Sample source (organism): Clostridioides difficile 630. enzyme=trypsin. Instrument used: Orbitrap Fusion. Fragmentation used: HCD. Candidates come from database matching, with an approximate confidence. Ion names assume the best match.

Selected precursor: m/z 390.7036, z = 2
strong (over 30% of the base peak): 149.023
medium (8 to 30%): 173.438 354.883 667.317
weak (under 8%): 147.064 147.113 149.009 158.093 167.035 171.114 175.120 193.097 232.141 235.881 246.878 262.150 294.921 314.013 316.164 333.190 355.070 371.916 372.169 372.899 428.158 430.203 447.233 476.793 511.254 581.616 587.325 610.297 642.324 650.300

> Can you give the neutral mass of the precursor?
779.393 Da, where the mass equals 2 times (m/z − 1.00728).

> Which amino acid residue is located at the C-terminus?
Arginine (R)

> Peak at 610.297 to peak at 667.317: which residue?
The step is 57.020; glycine (G) has residue mass 57.021 and matches it.

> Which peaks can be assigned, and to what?
- 158.093: y1-NH3+
- 171.114: b2+
- 175.120: y1+
- 232.141: y2+
- 316.164: b3-H2O+
- 333.190: y3+
- 447.233: y4+
- 610.297: y5+
- 667.317: y6+

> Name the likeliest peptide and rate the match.
1. IGYNTGR | 99%